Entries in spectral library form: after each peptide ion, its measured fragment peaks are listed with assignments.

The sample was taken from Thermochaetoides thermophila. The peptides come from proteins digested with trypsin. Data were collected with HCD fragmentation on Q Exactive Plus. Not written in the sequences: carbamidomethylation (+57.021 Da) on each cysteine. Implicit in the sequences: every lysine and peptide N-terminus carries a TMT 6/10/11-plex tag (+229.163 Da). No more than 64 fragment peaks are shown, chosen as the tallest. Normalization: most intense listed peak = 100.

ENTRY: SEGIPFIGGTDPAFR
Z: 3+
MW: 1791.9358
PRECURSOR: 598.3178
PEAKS
110.071=2.7
120.080=5.5 = Imm-F
136.075=6.4
159.091=4.9
173.463=2.5
175.118=8.6 = y1
217.133=15.0 = internal-PF-CO
230.170=5.6 = cleaved tag
245.128=13.3 = internal-PF
248.180=5.6
305.160=3.2 = y2-NH3
331.546=1.8
343.207=2.0
357.204=11.2
365.236=4.3
374.561=5.5
376.274=4.8
398.251=2.3
407.583=2.8
428.288=3.2
433.295=5.4
446.244=3.5 = b2
473.249=6.6 = y4-NH3
473.327=3.1
490.276=84.3 = y4
496.817=6.2
503.265=30.7 = b3
508.287=2.5
547.340=3.0
561.338=15.4
588.354=24.0 = a4
605.302=3.7 = y5
610.872=10.5
615.346=4.8
616.349=100.0 = b4
637.329=2.6 = y12-NH3 2+
661.332=1.9
661.836=1.9
663.383=1.8
678.408=2.2
678.907=2.7
689.844=18.9
692.404=9.6
706.349=3.2 = y6
713.401=5.9 = b5
736.370=9.3
743.423=2.4
746.387=9.6
748.946=2.2
760.445=4.7
763.371=12.7 = y7
779.445=2.8
802.382=5.9 = y8-H2O
802.928=4.3
820.393=70.0 = y8
832.475=13.4 = a6
859.464=2.0
860.470=52.5 = b6
884.461=3.0
915.469=1.9 = y9-H2O
922.445=4.5
933.477=17.9 = y9
973.555=1.8 = b7
1080.545=5.4 = y10
END
Chance of being right: 0.99

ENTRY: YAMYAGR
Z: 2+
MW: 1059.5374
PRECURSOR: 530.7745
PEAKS
110.071=9.4
112.087=7.4 = Imm-R-NH3
115.086=3.8
116.070=5.2
120.080=5.0
136.075=16.4 = Imm-Y
158.092=15.5 = y1-NH3
172.108=3.7
173.463=7.3
173.473=3.7
175.118=44.8 = y1
215.113=12.6 = y2-NH3
230.170=40.0 = cleaved tag
232.140=4.7 = y2
248.180=60.2
286.150=7.9 = y3-NH3
288.202=25.2
365.237=9.1 = a1
376.275=20.9
393.232=11.0 = b1
438.265=5.2
447.311=8.7
455.234=6.0
464.269=15.8 = b2
466.240=4.8 = y4
473.328=6.0
475.342=7.1
480.326=3.8
481.799=6.0
509.603=3.6
515.974=3.7
519.556=4.0
519.805=4.0
521.282=4.6
521.766=4.6 = precursor-H2O 2+
567.320=3.7 = a3
586.337=5.3
595.310=42.1 = b3
597.281=8.7 = y5
600.385=4.3
628.341=7.2
650.325=4.4
650.834=4.5
663.334=3.5
668.317=22.6 = y6
672.335=4.8
675.459=3.4
693.329=5.4
717.367=3.8
717.915=4.8
718.370=4.0
730.379=7.6 = a4
758.374=37.4 = b4
772.403=26.5
772.515=4.5
801.428=5.2
812.423=8.5
829.410=18.4 = b5
831.378=18.5
885.389=5.9
886.436=11.5 = b6
902.415=37.9
903.414=100.0
920.457=7.8
END
Chance of being right: 0.99

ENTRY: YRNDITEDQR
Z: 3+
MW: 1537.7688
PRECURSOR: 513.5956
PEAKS
110.071=6.0
112.086=2.7 = Imm-R-NH3
120.080=2.8
173.466=11.7
175.118=15.9 = y1
185.091=3.3
203.102=10.3 = internal-TE-CO
230.170=11.8 = cleaved tag
231.097=8.4 = internal-TE
248.180=19.9
272.171=3.5
285.166=2.8 = y2-H2O
286.151=6.2 = y2-NH3
303.176=89.9 = y2
318.194=2.6
341.196=4.2
353.712=7.7
376.275=14.4
379.246=4.1
389.205=3.4
389.704=44.2 = b4 2+
418.203=2.4 = y3
473.328=3.6
488.261=3.1 = b6-NH3 2+
489.358=6.7
492.942=7.6
493.277=10.0
496.771=3.6 = b6 2+
498.924=3.2
504.302=2.7
507.594=3.5 = precursor-H2O 3+
507.924=5.1 = precursor-NH3 3+
532.309=2.7 = b2-NH3
547.246=2.9 = y4
547.295=3.3
547.338=3.9
561.291=10.1 = b7 2+
582.812=8.0
590.407=6.2
591.407=6.7
592.412=7.2
609.799=3.5 = b8-H2O 2+
618.306=4.2
618.805=100.0 = b8 2+
646.350=2.7 = b3-NH3
648.293=15.0 = y5
676.381=2.7
683.336=3.0
683.826=2.7
691.328=5.7
691.835=7.7
691.920=4.0
692.336=10.5
692.454=4.3
693.460=5.3
761.377=28.6 = y6
793.504=3.3
794.508=11.1
869.508=2.7
874.469=2.7
990.451=2.3 = y8
1079.478=3.8
1080.484=4.1
1081.485=5.8
END
Chance of being right: 0.99